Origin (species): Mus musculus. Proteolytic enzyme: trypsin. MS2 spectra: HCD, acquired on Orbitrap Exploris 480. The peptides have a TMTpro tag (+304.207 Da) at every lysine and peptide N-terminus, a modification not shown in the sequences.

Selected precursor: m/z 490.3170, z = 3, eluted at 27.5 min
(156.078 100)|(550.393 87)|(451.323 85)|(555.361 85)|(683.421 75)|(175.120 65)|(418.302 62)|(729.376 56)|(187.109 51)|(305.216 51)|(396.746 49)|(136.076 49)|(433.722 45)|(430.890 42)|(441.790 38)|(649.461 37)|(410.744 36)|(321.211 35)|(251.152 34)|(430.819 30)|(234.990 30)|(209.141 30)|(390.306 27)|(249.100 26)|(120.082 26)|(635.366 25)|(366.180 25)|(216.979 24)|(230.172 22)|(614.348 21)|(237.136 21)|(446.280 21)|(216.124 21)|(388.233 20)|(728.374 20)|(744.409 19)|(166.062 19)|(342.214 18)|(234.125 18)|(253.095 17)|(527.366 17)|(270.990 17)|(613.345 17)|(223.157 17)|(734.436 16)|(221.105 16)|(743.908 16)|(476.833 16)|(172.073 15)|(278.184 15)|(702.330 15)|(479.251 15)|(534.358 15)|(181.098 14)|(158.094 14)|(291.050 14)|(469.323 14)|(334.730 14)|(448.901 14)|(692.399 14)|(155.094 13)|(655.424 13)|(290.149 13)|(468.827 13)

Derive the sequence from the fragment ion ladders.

The precursor appears at m/z 490.3170 with charge 3+; its neutral mass is 1467.929 Da.

We read the y series from the C-terminus, starting from water plus a proton (19.018):
y1 451.323: +432.305 = K(+304.21)
y2 550.393: +99.070 = V
y3 649.461: +99.068 = V
Gap between the last y ion and the whole peptide (MH+): 819.48 = a gap that this step does not resolve

b ladder, starting at 1.007 for a proton, read from the N-terminus:
b1 418.302: +417.295 = L/I with the terminal +304.21
b2 555.361: +137.059 = H
b3 683.421: +128.060 = Q

Joining the ladders at b 683.421 and y 649.461: 137.06 = H

Answer: the peptide is LHQHVVK, with calculated mass 1467.917 Da. These steps cannot tell L from I.

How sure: probable
Peak labels: b2++ (278.184) | cleaved tag (305.216) | b3++ (342.214) | a1 (390.306) | b4++ (410.744) | b1 (418.302) | y1 (451.323) | a2 (527.366) | y2 (550.393) | b2 (555.361) | y3 (649.461) | a3 (655.424) | b3 (683.421)